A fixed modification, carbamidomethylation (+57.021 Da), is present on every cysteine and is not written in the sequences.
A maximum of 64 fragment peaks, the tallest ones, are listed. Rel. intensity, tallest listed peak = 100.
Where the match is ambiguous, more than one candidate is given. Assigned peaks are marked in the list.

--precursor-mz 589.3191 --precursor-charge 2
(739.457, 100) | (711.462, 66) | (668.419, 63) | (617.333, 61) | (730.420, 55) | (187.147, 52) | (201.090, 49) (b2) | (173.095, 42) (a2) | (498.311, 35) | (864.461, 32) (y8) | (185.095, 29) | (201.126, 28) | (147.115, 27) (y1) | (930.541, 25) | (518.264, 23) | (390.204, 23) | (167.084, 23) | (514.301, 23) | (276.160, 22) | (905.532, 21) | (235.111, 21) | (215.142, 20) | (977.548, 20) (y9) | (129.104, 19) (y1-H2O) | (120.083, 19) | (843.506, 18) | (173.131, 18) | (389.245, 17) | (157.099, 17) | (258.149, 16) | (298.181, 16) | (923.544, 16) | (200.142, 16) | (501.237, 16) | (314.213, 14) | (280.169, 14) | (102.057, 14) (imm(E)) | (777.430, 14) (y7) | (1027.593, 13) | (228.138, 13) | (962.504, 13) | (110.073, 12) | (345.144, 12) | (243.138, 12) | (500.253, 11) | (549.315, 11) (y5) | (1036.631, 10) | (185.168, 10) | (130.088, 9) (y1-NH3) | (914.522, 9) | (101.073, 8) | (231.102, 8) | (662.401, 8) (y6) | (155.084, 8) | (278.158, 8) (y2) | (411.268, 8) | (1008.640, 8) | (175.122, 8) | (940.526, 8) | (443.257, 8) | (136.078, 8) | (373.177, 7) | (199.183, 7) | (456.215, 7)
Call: AELSDISAIMK (confidence 99%)
PTMs: none | Formula: C50H88N12O18S | Mass error: +15.0 ppm | Bonds covered: 7 of 10 | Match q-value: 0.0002 | Protein match: GNAT family N-acetyltransferase (BTBSAS_10190, A0A1D2K000) | Species: Brochothrix thermosphacta | Measured neutral mass: 1176.624 Da
Probable second peptide in the scan: RLLDLGAPSIIVQNEK (3+), giving 276.160 y2, 390.204 y3, 498.311 b4, 518.264 y4, 617.333 y5, 668.419 b6, 730.420 y6, 739.457 b7, 843.506 y7, 923.544 b9, 930.541 y8, 1027.593 y9, 1036.631 b10

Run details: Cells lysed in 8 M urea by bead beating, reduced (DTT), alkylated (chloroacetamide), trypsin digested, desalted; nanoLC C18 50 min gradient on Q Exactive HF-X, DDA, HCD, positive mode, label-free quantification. Recorded for this sample: material: bacterial cells; medium: meat simulation medium; time: exponential growth phase. The proteins underwent trypsin digestion. Setup: Q Exactive HF-X, HCD.